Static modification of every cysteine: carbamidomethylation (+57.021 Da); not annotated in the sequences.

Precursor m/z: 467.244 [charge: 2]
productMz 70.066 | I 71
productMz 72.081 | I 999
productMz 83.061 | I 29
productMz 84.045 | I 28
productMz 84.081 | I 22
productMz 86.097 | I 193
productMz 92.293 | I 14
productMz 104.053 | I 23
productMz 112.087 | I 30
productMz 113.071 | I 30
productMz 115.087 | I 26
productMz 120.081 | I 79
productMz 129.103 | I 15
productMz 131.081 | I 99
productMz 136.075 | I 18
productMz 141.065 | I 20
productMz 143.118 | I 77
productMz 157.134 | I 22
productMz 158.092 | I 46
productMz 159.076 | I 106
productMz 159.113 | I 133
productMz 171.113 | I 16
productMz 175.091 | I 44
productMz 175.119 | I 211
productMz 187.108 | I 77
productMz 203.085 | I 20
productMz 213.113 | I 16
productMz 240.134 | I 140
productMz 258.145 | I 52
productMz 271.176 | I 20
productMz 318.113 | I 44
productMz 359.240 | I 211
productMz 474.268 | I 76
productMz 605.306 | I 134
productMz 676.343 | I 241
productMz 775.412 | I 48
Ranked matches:
- ASVAMDALR	confident
Mods: none
Chemical formula: C38H68N12O13S
Measured neutral mass: 932.473 Da
What each peak is: 72.081 = Imm-V; 676.343 = y6+; 175.119 = y1+; 359.240 = y3+; 86.097 = Imm-L/I; 240.134 = b3-H2O+; 605.306 = y5+; 159.113 = int. SV-CO; 159.076 = b2+; 131.081 = a2+; 187.108 = int. SV; 143.118 = int. VA-CO; 474.268 = y4+; 258.145 = b3+; 775.412 = y7+; 158.092 = y1-NH3+; 175.091 = int. AM-CO; 318.113 = int. AMD; 112.087 = Imm-R-NH3; 104.053 = Imm-M; 141.065 = b2-H2O+; 203.085 = int. AM; 271.176 = y2-NH3+; 171.113 = int. VA

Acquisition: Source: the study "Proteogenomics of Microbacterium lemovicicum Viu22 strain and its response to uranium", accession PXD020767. Taxon: Microbacterium sp. LEw-1055. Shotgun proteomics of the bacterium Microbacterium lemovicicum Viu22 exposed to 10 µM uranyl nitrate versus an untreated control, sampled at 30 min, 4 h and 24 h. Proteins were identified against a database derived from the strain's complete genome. Conditions of this sample: strain: Viu22. Peptides were generated by digestion with trypsin. Data acquired on Q Exactive HF.